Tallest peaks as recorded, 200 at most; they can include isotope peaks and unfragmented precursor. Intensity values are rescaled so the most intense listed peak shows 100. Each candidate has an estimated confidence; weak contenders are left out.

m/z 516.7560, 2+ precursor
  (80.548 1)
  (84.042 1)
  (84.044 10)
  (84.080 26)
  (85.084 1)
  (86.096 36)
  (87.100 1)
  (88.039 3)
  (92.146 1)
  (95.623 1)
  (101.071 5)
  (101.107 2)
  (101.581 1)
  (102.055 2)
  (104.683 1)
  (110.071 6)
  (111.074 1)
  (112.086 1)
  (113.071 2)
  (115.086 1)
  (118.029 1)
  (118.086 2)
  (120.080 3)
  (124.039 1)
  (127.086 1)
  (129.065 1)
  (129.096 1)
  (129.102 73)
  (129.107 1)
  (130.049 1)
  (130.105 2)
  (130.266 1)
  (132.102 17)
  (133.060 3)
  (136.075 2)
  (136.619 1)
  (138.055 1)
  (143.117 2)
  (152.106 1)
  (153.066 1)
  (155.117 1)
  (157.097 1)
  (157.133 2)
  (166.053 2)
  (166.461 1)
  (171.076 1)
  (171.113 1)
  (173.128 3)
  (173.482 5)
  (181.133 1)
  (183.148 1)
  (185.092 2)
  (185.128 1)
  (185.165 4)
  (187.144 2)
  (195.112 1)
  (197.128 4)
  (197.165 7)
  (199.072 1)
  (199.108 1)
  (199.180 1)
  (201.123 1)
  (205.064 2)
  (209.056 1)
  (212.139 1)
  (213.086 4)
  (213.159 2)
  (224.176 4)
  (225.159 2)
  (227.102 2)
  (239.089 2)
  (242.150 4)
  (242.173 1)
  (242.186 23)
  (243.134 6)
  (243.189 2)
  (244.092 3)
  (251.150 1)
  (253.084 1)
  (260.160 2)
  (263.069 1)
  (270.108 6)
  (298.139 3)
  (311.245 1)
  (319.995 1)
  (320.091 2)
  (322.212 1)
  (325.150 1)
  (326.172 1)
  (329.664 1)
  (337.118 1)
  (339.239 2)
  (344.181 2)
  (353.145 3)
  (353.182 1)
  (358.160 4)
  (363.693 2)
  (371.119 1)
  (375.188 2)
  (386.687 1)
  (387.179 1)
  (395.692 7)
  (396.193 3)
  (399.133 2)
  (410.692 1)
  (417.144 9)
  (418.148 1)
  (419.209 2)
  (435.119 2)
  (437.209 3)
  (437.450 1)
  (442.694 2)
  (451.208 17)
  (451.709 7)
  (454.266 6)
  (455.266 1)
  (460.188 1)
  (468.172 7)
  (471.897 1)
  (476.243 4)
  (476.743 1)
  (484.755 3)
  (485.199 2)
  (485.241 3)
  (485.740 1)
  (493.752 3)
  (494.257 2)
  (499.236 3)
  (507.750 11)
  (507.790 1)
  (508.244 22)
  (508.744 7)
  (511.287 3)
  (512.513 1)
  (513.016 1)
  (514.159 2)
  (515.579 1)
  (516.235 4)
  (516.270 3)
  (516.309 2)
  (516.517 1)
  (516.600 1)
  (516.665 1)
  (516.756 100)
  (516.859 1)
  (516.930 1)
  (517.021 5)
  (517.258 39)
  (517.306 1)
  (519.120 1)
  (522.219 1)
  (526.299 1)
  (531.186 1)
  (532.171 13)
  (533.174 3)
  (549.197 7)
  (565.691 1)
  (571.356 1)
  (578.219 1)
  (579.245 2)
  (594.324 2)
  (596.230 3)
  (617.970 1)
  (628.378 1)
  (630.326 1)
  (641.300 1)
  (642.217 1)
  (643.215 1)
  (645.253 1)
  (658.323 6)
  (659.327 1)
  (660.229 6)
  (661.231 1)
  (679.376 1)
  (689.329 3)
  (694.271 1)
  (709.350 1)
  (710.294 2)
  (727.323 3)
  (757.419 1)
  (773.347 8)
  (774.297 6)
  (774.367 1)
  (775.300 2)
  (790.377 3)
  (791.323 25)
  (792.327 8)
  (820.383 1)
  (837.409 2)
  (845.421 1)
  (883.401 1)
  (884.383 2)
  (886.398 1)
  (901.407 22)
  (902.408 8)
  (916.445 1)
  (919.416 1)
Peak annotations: p++ at 516.756 | immonium L/I at 86.096 | immonium K-NH3 at 84.080 | y7 at 791.323 | b2 at 242.186 | p-NH3++ at 508.244 | b8 at 901.407 | y1 at 132.102 | b8++ at 451.208 | internal PDGM[Oxidation]D at 532.171 | p-H2O++ at 507.750 | immonium Q-NH3 at 84.044 | internal PDGM[Oxidation] at 417.144 | b8 isotope at 902.408 | y7 isotope at 792.327 | b7 at 773.347 | b8++ isotope at 451.709 | p-NH3++ isotope at 508.744 | y7-NH3 at 774.297 | b6 at 658.323 | internal PDGM[Oxidation]DQ at 660.229 | y2-NH3 at 243.134 | b4 at 454.266 | internal PDG at 270.108 | immonium Q at 101.071 | y2-H2O at 242.150 | y3-NH3 at 358.160 | b2-H2O at 224.176 | internal PD at 213.086 | internal DQ at 244.092 | p-CH4SO++ at 484.755 | internal PDGM[Oxidation]D isotope at 533.174 | y7-CH4SO at 727.323 | b5 at 511.287 | immonium D at 88.039 | b6-CH4SO at 594.324 | internal PD-CO at 185.092 | b8-NH3 at 884.383 | a1 at 101.107 | internal DGM[Oxidation] at 320.091 | b3 at 339.239 | y5 at 579.245 | internal DGM[Oxidation]D at 435.119 | y2 at 260.160 | internal GM[Oxidation] at 205.064 | b8-CH4SO at 837.409 | b8-NH3++ at 442.694 | y7-NH3 isotope at 775.300 | b2-NH3 at 225.159 | y3 at 375.188 | b2 isotope at 243.189 | b8-H2O at 883.401 | b7++ at 387.179 | y8-H2O at 886.398 | b3-NH3 at 322.212 | a6 at 630.326 | b6++ at 329.664 | b6 isotope at 659.327 | b4 isotope at 455.266 | b7-CH4SO at 709.350 | internal LPD at 326.172 | internal PDGM[Oxidation]DQ isotope at 661.231 | b6-NH3 at 641.300 | y6 at 694.271 | y4 at 522.219 | immonium L/I isotope at 87.100 | internal M[Oxidation]D at 263.069 | a3 at 311.245 | internal PDGM[Oxidation] isotope at 418.148 | immonium K-NH3 isotope at 85.084
Sequence: KLPDGM[Oxidation]DQL (confidence 0.99)
Molecular formula: C43H73N11O16S
Monoisotopic mass: 1031.4957 Da
Backbone bonds with an ion: 7 of 8
Protein match: MORC family CW-type zinc finger protein 3 (MORC3, Q14149)
Protein positions: 421-429
Precursor neutral mass: 1031.497 Da
Stretches of unproven order: K1-L2

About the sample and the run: Taxon: Homo sapiens. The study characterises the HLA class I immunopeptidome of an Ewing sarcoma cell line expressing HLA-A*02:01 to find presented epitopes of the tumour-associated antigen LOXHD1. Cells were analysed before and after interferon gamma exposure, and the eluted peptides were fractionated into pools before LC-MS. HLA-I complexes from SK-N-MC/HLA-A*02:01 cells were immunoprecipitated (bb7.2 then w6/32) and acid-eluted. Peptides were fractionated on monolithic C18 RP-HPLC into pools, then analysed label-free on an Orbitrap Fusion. Sample conditions: run type: fraction series; strain: SK-N-MC expressing HLA-A*02:01; material: cells; health: Ewing sarcoma; treatment: interferon gamma; dose: 100 IU/mL; time: 24 h; extract: HLA class I peptides (bb7.2 immunoprecipitation); fraction: 9. Which protease was used? None; the peptides were measured undigested. Setup: Orbitrap Fusion, HCD.